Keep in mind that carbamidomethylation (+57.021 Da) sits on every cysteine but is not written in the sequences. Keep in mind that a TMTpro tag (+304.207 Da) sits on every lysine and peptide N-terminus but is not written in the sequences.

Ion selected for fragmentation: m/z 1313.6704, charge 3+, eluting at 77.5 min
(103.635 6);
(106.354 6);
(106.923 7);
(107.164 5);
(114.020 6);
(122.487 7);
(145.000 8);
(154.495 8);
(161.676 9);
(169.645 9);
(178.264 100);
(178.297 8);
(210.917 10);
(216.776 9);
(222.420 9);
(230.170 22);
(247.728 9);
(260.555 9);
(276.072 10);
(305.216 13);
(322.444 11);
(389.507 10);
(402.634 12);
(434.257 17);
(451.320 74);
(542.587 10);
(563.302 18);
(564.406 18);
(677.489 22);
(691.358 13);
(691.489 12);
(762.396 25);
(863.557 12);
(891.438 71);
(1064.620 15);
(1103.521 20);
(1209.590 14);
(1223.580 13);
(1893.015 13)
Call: EEQAEPDGTEDADKSAYLM[+15.9949]GLNSADLLK
Confidence in the match: fairly confident, 90%
Modifications: oxidation on M19
Elemental formula: C150[13C]21H275N35[15N]6O61S
Matched intensity: 47%
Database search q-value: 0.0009
Organism: Mus musculus
Residues the ladder does not order: P6-D7, G8-L21, N22-S23, A24-D25
Interpreted peaks:
cleaved tag 305.216
b1 434.257
y1 451.320
b2 563.302
y2 564.406
y3 677.489
b3 691.358
b4 762.396
y5 863.557
b5 891.438
y7 1064.620
b7 1103.521

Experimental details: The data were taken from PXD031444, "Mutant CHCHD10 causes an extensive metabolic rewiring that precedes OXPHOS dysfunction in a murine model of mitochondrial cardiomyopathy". The sample was sourced from Mus musculus. The sample: material: heart. Digestion was done with trypsin. The fragmentation method was HCD, and the measurements were made on Orbitrap Fusion Lumos.